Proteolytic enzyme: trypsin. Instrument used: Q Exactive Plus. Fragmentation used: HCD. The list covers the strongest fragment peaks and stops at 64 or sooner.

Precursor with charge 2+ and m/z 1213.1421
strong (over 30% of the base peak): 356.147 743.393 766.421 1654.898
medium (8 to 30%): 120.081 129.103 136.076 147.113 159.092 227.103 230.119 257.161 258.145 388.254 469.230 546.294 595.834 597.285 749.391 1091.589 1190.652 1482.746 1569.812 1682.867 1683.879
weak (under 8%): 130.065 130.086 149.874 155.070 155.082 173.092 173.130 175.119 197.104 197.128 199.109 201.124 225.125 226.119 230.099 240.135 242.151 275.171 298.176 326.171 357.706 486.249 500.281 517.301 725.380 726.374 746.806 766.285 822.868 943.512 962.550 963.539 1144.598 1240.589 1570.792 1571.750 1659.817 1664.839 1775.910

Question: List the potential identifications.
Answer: RLGPGGLDPVEVYESLPEELQK
Probability: 99%

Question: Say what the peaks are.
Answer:
- 147.113: y1 +K
- 275.171: y2 +Q
- 388.254: y3 +L
- 517.301: y4 +E
- 743.393: y6 +PE
- 943.512: y8 +SL
- 1659.817: y14
- 766.421: b8
- 962.550: b10 +PV
- 1091.589: b11 +E
- 546.294: b11^2
- 1190.652: b12 +V
- 595.834: b12^2
- 1482.746: b14 +YE
- 1569.812: b15 +S
- 1682.867: b16 +L
- 129.103: y1-18
- 130.086: y1-17
- 257.161: y2-18
- 258.145: y2-17
- 500.281: y4-17
- 725.380: y6-18
- 726.374: y6-17
- 749.391: b8-17
- 1664.839: b16-18
- 155.082: int GP
- 173.130: int SL-28
- 197.128: int PV
- 199.109: int PE-28
- 201.124: int SL
- 227.103: int PE
- 242.151: int LQ
- 298.176: int SLP
- 326.171: int LDP
- 356.147: int PEE
- 469.230: int LPEE
- 597.285: int PEELQ
- 136.076: Imm-Y
- 1683.879: b16+i